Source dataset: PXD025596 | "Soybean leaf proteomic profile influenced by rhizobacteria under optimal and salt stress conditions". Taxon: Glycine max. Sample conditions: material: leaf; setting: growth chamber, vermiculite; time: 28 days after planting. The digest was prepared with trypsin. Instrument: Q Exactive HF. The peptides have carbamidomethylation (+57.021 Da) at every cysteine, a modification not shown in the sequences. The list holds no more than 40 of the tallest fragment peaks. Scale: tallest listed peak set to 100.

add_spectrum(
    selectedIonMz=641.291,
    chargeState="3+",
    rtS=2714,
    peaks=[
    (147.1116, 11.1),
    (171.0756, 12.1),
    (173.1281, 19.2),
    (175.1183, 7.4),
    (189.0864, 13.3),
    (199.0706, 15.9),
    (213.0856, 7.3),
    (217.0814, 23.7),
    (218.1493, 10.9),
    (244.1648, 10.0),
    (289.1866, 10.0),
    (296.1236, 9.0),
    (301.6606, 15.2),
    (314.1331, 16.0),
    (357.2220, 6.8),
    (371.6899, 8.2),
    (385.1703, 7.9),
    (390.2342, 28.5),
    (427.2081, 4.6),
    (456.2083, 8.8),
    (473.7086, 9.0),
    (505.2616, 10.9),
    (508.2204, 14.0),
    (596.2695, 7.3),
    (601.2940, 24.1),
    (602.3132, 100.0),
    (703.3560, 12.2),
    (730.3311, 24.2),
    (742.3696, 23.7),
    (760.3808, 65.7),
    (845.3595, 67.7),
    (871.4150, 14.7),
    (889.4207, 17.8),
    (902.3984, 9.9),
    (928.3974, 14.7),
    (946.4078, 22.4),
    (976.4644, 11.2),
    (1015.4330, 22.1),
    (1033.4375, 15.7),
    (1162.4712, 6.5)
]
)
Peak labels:
m/z 147.1116: y1 +K
m/z 218.1493: y2 +A
m/z 289.1866: y3 +A
m/z 390.2342: y4 +T
m/z 505.2616: y5 +D
m/z 602.3132: y6 +P
m/z 301.6606: y6++
m/z 703.3560: y7 +T
m/z 760.3808: y8 +G
m/z 889.4207: y9 +E
m/z 976.4644: y10 +S
m/z 357.2220: b3 +SLR
m/z 601.2940: b5 +ED
m/z 730.3311: b6 +E
m/z 845.3595: b7 +D
m/z 946.4078: b8 +T
m/z 473.7086: b8++
m/z 1033.4375: b9 +S
m/z 1162.4712: b10 +E
m/z 742.3696: y8-H2O
m/z 371.6899: y8-H2O++
m/z 871.4150: y9-H2O
m/z 928.3974: b8-H2O
m/z 1015.4330: b9-H2O
m/z 508.2204: b9-H2O++
m/z 173.1281: a2
m/z 171.0756: int. TS-H2O
m/z 189.0864: int. TS
m/z 199.0706: int. DT-H2O
m/z 213.0856: int. PD
m/z 217.0814: int. DT
m/z 296.1236: int. TPD-H2O
m/z 314.1331: int. TPD
m/z 385.1703: int. EGTP
m/z 456.2083: int. PDTAA
Rank 1: SLREDEDTSEGTPDTAAK 99%
Modified residues: none; Formula: C76H124N22O36; Bond coverage: 14 of 17; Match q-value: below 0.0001; Taxon: Glycine max; Residues the ladder does not order: S1-R3, E4-D5